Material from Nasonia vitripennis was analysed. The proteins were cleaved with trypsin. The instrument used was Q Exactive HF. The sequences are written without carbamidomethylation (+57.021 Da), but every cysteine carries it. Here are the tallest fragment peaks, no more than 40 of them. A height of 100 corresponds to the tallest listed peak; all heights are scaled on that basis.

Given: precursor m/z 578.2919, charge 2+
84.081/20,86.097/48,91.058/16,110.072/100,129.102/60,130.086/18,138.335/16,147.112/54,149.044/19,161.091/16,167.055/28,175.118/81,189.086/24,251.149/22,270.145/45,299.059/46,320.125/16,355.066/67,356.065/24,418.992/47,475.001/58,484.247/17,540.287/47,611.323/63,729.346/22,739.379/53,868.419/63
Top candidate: STVEQAHLDR 0.99
Modified residues: none; Chemical formula: C47H78N16O18; Mass error: +1.1 ppm; Intensity explained: 53%; Backbone bonds with an ion: 6 of 9; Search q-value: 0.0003; Protein match: Putative odorant binding protein 58 (OBP58, G8B1R3); Precursor neutral mass: 1154.569 Da; Order taken from the database: S1-T2, H7-D9
Matched peaks:
84.081/20 ?,86.097/48 Imm-L/I,91.058/16 ?,110.072/100 Imm-H,129.102/60 ?,130.086/18 ?,138.335/16 ?,147.112/54 ?,149.044/19 ?,161.091/16 a2,167.055/28 ?,175.118/81 y1,189.086/24 b2,251.149/22 int. HL,270.145/45 b3-H2O,299.059/46 ?,320.125/16 ?,355.066/67 ?,356.065/24 ?,418.992/47 ?,475.001/58 ?,484.247/17 y8²⁺,540.287/47 y4,611.323/63 y5,729.346/22 ?,739.379/53 y6,868.419/63 y7